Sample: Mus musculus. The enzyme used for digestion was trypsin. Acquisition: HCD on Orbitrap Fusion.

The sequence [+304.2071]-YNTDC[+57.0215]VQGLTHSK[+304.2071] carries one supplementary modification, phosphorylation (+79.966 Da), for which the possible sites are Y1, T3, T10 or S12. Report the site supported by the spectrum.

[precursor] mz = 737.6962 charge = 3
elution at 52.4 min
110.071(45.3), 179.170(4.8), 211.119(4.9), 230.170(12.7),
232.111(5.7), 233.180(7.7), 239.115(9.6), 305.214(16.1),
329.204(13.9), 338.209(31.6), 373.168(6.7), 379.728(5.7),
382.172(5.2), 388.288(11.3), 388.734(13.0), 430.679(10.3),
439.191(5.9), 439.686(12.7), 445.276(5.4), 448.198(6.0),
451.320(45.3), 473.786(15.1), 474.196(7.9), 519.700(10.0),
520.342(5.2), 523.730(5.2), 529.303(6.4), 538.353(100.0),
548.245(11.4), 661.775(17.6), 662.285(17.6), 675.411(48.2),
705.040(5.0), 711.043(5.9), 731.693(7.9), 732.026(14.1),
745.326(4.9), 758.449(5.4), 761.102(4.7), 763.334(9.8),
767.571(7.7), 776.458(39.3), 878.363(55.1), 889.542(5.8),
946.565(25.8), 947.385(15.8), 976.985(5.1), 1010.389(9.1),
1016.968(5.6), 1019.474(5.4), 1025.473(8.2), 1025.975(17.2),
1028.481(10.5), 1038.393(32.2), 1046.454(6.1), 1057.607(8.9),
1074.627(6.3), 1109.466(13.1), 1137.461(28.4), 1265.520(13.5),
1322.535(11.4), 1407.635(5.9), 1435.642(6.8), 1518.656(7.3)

Y1 is the modified position, so the peptide reads [+304.2071]-Y[+79.9663]NTDC[+57.0215]VQGLTHSK[+304.2071]. When tested against b1 at 548.245 and b2 at 662.285, the placement at Y1 holds and the placement at T3 does not. Ion(s) y4 at 776.458, b4 at 878.363 and b5 at 1038.393: match for Y1, no match for T10. For y2 at 538.353, y3 at 675.411 and b4 at 878.363, Y1 gives a match and placement on S12 gives none.

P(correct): 99%
Matched peaks:
imm(H) 110.071
internal TH-CO 211.119
internal TH 239.115
tag ion 305.214
y3-H2O(2+) 329.204
y3(2+) 338.209
y4-H2O(2+) 379.728
y4(2+) 388.734
y5(2+) 445.276
y1 451.320
y6(2+) 473.786
y2-H2O 520.342
y7-NH3(2+) 529.303
y2 538.353
b1 548.245
b2 662.285
y3 675.411
prec-H3PO4(3+) 705.040
prec-H2O(3+) 731.693
prec-NH3(3+) 732.026
b3-H2O 745.326
y4-H2O 758.449
b3 763.334
y4 776.458
b4 878.363
y5 889.542
y6 946.565
b5 1038.393
y7 1074.627
a6 1109.466
b6 1137.461
b7 1265.520
b8 1322.535
b10-H2O 1518.656